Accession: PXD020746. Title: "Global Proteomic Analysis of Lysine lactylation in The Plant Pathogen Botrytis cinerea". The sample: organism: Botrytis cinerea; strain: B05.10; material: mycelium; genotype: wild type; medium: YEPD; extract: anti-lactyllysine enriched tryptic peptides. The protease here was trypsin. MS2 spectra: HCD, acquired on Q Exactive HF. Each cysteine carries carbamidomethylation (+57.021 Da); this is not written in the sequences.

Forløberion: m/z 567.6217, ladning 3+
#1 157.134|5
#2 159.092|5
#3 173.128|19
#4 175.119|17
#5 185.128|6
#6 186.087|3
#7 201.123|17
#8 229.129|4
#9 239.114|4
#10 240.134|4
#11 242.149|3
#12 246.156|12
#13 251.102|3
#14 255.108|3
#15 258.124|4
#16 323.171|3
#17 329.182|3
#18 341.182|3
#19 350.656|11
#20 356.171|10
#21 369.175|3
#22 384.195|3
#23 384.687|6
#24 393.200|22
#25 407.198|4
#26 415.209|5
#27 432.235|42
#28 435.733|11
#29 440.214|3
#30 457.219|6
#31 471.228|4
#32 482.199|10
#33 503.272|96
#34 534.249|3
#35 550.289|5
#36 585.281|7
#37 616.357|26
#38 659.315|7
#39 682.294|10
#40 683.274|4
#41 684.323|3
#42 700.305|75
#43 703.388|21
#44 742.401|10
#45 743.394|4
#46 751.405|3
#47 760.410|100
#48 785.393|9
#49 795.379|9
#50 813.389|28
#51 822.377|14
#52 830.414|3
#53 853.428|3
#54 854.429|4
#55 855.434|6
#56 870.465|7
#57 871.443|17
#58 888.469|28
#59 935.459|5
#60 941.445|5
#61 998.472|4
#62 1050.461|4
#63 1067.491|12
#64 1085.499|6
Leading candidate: AFHTQDIQGSIAWAR, near certain
Error: +0.1 ppm
Intensity explained: 86%
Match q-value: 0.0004
Explained peaks: int(IA-CO) (157.134); immonium W (159.092); int(SI-CO) (173.128); y1 (175.119); int(IA) (185.128); int(QG) (186.087); int(SI) (201.123); y2-NH3 (229.129); int(HT) (239.114); int(IQ) (242.149); y2 (246.156); int(AW) (258.124); int(GSIA) (329.182); b6++ (350.656); b3 (356.171); b7++ (407.198); y3-NH3 (415.209); y3 (432.235); y8-H2O++ (435.733); b4 (457.219); b8++ (471.228); int(HTQD) (482.199); y4 (503.272); b10-H2O++ (534.249); b5 (585.281); y5 (616.357); b6-H2O (682.294); b6-NH3 (683.274); b6 (700.305); y6 (703.388); y7-H2O (742.401); y7 (760.410); a7 (785.393); b7-H2O (795.379); b7 (813.389); y8-H2O (870.465); y8-NH3 (871.443); y8 (888.469); b8 (941.445); b9 (998.472); b10-H2O (1067.491); b10 (1085.499)